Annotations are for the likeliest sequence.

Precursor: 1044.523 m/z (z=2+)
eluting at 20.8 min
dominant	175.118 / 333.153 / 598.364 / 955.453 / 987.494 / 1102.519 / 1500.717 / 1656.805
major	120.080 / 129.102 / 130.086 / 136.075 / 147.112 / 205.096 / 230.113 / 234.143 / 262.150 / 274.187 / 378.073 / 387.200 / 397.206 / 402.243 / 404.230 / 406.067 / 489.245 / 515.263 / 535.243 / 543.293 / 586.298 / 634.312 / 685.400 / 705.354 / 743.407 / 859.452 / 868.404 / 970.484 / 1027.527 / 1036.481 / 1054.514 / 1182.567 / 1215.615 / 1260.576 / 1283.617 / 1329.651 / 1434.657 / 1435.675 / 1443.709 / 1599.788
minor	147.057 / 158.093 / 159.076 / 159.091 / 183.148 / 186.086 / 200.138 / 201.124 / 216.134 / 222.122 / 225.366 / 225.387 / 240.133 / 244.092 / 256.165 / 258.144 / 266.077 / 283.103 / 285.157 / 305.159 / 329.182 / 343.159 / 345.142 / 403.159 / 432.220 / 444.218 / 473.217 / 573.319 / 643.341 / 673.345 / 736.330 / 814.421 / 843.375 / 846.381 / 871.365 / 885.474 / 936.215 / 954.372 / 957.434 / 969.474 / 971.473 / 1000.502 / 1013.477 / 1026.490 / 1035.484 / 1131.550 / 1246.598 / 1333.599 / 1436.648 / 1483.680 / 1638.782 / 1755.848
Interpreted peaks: y1 at 175.118; y2 at 274.187; y3 at 402.243; y5 at 598.364; y6 at 685.400; y7 at 859.452; y8 at 987.494; y9 at 1102.519; y10 at 1215.615; y11 at 1329.651; y12 at 1443.709; y13 at 1500.717; y14 at 1599.788; y15 at 1656.805; y16 at 1755.848; b2 at 205.096; b3 at 333.153; b4 at 432.220; b5 at 489.245; y1-NH3 at 158.093; y8-NH3 at 970.484; y13-NH3 at 1483.680; y15-H2O at 1638.782; b10-NH3 at 969.474; a3 at 305.159; a4 at 404.230; internal GQ at 186.086; internal DQ at 244.092; internal VGV at 256.165; internal GQV at 285.157; internal NLD at 343.159; F immonium at 120.080
Match: FGQVGVGNNLDQC(+71.04)SPVQVR
Probability: 90%
PTMs: propionamide on C13
Chemical formula: C88H142N28O29S
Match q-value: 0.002
Measured neutral mass: 2087.031 Da
Order not shown by the fragments: F1-G2, P15-V16

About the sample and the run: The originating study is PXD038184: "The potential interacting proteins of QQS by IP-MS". Material from Arabidopsis thaliana was analysed. Experimental condition: material: anthers; time: flower stage 12-15; extract: immunoprecipitate. Digestion of the proteins employed trypsin. Acquisition: HCD on LTQ.